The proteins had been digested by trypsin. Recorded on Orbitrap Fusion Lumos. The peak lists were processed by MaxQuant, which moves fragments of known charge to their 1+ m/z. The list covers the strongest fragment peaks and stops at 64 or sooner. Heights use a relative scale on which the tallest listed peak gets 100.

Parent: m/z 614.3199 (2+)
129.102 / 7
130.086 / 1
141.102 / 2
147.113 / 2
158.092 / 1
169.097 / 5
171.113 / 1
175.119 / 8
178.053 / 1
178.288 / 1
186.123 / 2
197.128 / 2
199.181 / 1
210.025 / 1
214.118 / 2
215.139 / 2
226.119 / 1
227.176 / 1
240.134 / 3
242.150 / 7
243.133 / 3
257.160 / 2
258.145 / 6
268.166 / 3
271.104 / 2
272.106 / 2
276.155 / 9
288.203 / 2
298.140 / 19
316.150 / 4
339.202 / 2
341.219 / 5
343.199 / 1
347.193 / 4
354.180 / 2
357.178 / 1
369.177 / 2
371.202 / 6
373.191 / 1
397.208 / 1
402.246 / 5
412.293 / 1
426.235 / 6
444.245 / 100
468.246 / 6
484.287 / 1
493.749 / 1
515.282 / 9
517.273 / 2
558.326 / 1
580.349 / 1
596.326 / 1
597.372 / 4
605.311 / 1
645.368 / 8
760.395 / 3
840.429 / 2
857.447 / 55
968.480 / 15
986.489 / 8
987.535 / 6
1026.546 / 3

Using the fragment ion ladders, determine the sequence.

Precursor: m/z 614.3199; charge: 2+; neutral mass: 1226.625 Da.

y ladder (C-terminus first), start = water + proton (19.018):
y1 175.119: +156.101 = R
y2 288.203: +113.084 = L/I
y3 402.246: +114.043 = N
y4 517.273: +115.027 = D
y5 645.368: +128.095 = K
y6 760.395: +115.027 = D
y7 857.447: +97.052 = P
y8 986.489: +129.042 = E
From the last y ion up to MH+: 241.14 = tentatively L/I + Q, order unknown

b ions: N-terminus first, starting mass one proton (1.007):
b ion 242.150: +241.143 = tentatively L/I + Q, order unknown
b ion 468.246: +226.096 = tentatively E + P, order unknown

What the steps support is [241.143]EPDKDNLR; they leave the rest open. L = Leu or Ile.

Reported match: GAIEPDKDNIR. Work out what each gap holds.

241.143 = GAI (calculated 241.143)
The peptide's calculated mass is 1226.626 Da.

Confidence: 0.99
Peak assignments: 175.12: y1 | 288.20: y2 | 402.25: y3 | 517.27: y4 | 645.37: y5 | 760.40: y6 | 857.45: y7 | 986.49: y8 | 493.75: y8++ | 242.15: b3 | 468.25: b5 | 158.09: y1-NH3 | 968.48: y8-H2O | 605.31: precursor-H2O++